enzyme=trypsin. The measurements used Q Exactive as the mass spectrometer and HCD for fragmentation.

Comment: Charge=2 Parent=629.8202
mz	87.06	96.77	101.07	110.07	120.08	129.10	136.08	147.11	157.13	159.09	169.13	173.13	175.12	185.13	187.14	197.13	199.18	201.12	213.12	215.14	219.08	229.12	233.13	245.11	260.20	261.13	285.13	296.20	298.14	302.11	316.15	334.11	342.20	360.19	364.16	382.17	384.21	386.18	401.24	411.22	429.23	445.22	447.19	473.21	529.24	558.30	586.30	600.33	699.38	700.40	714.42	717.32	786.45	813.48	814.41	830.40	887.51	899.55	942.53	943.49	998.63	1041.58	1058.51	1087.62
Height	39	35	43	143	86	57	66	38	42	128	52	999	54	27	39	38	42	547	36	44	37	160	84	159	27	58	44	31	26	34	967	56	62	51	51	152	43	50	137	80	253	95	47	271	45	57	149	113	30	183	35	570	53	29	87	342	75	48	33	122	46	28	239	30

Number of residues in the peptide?
11 residues in total.

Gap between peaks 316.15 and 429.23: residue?
The separation is 113.08, consistent with leucine or isoleucine (L/I) at residue mass 113.08.

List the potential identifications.
SLDLISTFHPE
Match confidence: very high, 99%
Alternatives: none

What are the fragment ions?
a2 at 173.13 | b3 at 316.15 | y6 at 717.32 | b2 at 201.12 | y7 at 830.40 | STFH internal at 473.21 | b4 at 429.23 | y9 at 1058.51 | LD internal at 229.12 | y2 at 245.11 | y3 at 382.17 | y10^2+ at 586.30 | imm H at 110.07 | a4 at 401.24 | y8 at 943.49 | imm F at 120.08 | b4-H2O at 411.22 | LDL internal at 342.20 | y3-H2O at 364.16 | TFH internal at 386.18 | y4 at 529.24 | FH internal at 285.13 | b3-H2O at 298.14

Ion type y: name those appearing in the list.
y2, y3, y4, y6, y7, y8, y9 and y10.

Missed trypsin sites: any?
No missed cleavages.

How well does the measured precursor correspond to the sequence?
Expected m/z 629.8193; deviation +1.4 ppm.

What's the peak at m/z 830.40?
The ion y7 gives the peak at m/z 830.40; it corresponds to the last 7 residues (ISTFHPE), charge 1+.